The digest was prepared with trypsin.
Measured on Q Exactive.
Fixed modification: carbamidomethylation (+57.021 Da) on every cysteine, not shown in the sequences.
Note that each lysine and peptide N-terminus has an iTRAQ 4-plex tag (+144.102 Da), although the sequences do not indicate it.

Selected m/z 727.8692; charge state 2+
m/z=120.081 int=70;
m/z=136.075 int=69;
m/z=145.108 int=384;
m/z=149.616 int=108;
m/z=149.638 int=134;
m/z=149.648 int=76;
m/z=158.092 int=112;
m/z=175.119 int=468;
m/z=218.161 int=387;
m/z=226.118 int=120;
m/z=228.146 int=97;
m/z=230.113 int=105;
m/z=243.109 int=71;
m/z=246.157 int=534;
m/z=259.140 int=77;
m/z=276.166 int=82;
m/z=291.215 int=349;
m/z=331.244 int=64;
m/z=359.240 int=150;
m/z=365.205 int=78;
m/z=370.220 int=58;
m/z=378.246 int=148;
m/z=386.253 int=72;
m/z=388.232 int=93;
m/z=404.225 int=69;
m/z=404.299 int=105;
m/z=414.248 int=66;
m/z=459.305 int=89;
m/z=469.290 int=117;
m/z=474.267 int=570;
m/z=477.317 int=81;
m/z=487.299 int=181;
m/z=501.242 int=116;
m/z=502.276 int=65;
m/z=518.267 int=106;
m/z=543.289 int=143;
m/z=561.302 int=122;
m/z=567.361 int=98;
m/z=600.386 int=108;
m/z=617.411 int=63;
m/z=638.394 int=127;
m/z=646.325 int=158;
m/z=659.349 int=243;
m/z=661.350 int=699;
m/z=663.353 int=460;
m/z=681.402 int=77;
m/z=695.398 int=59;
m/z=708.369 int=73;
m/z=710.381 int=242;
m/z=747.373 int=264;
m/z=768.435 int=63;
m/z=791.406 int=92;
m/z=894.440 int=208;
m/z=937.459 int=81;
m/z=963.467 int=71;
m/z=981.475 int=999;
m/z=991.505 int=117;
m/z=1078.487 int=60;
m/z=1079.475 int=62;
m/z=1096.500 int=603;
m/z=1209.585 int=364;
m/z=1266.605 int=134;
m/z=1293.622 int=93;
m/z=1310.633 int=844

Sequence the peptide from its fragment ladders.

With m/z 727.8692 and charge 2+, the precursor has a neutral mass of 1453.724 Da.

y ions in order from the C-terminus, measured from water plus a proton (19.018):
y1 175.119: +156.101 = R
y2 276.166: +101.047 = T
y3 404.225: +128.059 = Q
y4 518.267: +114.042 = N
y5 646.325: +128.058 = Q
y6 747.373: +101.048 = T
y7 894.440: +147.067 = F
y8 981.475: +87.035 = S
y9 1096.500: +115.025 = D
y10 1209.585: +113.085 = L/I
Going from the last y ion to the whole peptide (MH+): 245.15 = T with the terminal +144.10

b series read N-terminus first; origin at a proton (1.007):
b1 246.157: +245.150 = T with the terminal +144.10
b2 359.240: +113.083 = L/I
b3 474.267: +115.027 = D
b4 561.302: +87.035 = S
b5 708.369: +147.067 = F

The match is TIDSFTQNQTR (calculated mass 1453.728 Da). The ladders do not distinguish L from I.

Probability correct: 0.99
Peaks accounted for: y1+ = 175.119 | y2+ = 276.166 | y3+ = 404.225 | y4+ = 518.267 | y5+ = 646.325 | y6+ = 747.373 | y7+ = 894.440 | y8+ = 981.475 | y9+ = 1096.500 | y10+ = 1209.585 | b1+ = 246.157 | b2+ = 359.240 | b3+ = 474.267 | b4+ = 561.302 | b5+ = 708.369 | y1-NH3+ = 158.092 | y2-NH3+ = 259.140 | y4-NH3+ = 501.242 | y8-H2O+ = 963.467 | y9-H2O+ = 1078.487 | y9-NH3+ = 1079.475 | b4-H2O+ = 543.289 | b6-H2O+ = 791.406 | a1+ = 218.161 | a2+ = 331.244 | internal-TQ = 230.113 | internal-QN = 243.109 | imm F = 120.081 | intact tag = 145.108